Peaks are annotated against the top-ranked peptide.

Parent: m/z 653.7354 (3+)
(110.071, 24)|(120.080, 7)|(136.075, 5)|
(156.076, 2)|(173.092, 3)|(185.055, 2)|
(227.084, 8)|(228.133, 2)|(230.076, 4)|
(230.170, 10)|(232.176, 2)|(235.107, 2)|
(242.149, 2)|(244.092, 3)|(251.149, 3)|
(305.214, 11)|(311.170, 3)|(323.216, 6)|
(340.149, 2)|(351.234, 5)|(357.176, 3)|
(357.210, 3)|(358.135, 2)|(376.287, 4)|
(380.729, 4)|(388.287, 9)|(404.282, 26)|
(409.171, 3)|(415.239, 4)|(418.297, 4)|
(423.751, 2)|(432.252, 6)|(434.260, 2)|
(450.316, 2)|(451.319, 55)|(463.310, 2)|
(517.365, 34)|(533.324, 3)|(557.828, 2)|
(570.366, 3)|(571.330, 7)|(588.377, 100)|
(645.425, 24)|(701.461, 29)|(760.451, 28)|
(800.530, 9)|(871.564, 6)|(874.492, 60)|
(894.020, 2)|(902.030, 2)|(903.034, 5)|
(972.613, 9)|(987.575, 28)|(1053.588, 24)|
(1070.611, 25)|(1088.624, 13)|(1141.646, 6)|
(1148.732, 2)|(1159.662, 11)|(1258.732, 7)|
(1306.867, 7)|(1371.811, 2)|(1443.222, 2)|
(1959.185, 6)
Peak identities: y1 451.319 | y2 588.377 | y3 701.461 | y3++ 351.234 | y4 800.530 | y5 871.564 | y6 972.613 | b1 404.282 | b2 517.365 | b3 645.425 | b4 760.451 | b5 874.492 | b6 987.575 | b7 1088.624 | b8 1159.662 | b9 1258.732 | b10 1371.811 | y2-H2O 570.366 | b7-H2O 1070.611 | b8-H2O 1141.646 | a1 376.287 | precursor 1959.185 | int(TA) 173.092 | int(NL) 228.133 | int(DN) 230.076 | int(LQ) 242.149 | int(QD) 244.092 | int(LH) 251.149 | int(LQD) 357.176 | int(QDN) 358.135 | immonium H 110.071 | intact tag 305.214
Sequence: [+304.2071]-VLQDNLTAVLHK[+304.2071] [very strong, 99%]
Mods: a TMTpro tag on the N-terminus and a TMTpro tag on K12 | Chemical formula: C76[13C]14H153N19[15N]4O24 | Precursor error: +1.7 ppm | Bond coverage: 11 of 11 | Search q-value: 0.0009

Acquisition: The digesting enzyme was trypsin. Recorded on Orbitrap Exploris 480. Fragments with a clear isotope pattern were recalculated as singly charged ions.